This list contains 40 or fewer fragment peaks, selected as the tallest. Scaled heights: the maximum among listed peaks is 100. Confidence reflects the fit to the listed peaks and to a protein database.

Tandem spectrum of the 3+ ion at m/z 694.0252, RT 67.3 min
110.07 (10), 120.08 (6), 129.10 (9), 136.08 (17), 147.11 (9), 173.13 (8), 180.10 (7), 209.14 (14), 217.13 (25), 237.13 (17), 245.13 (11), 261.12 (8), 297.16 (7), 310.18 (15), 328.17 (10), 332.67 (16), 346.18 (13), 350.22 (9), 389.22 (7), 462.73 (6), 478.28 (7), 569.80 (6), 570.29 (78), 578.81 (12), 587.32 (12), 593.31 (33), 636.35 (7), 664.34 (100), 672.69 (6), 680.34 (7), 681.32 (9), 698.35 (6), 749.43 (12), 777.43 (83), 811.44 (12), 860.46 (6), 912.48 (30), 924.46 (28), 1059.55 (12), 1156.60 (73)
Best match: HVIQDALM(+15.99)PFTLQPYYK
Confidence: almost certain
PTMs: oxidation on M8; Error: +1.8 ppm; Intensity explained: 97%; Cleavages seen: 14 of 16; Measured neutral mass: 2079.054 Da; Stretches of unproven order: H1-V2, P14-Y15
Fragment annotation:
mz,ion
110.07,imm(H)
120.08,imm(F)
129.10,y1-18
136.08,imm(Y)
147.11,y1
209.14,a2
217.13,int PF-28
237.13,b2
245.13,int PF
261.12,int PY
297.16,b5^2+
310.18,y2
328.17,int PFT-18
332.67,b6^2+
346.18,int PFT
350.22,b3
389.22,b7^2+
462.73,b8^2+
478.28,b4
569.80,y9-18^2+
570.29,y4
578.81,y9^2+
587.32,int PFTLQ
593.31,b5
636.35,a6
664.34,b6
672.69,parent-64^3+
681.32,y5-17
698.35,y5
749.43,a7
777.43,b7
811.44,y6
860.46,b8-64
912.48,y7
924.46,b8
1059.55,y8
1156.60,y9

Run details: Species listed for the study: Sulfurospirillum multivorans and Sulfurospirillum cavolei NBRC 109482. Proteomics of Sulfurospirillum multivorans and Sulfurospirillum cavolei to study fermentative hydrogen production. Cells were grown on pyruvate alone (fermentation) or pyruvate with fumarate as electron acceptor (respiration), and their proteomes were compared to identify the hydrogenase and enzymes involved in fermentation. Experimental condition: material: cells; extract: crude extract, short SDS gel cleanup. Proteins were digested with trypsin. Fragmentation: HCD; instrument: Orbitrap Fusion.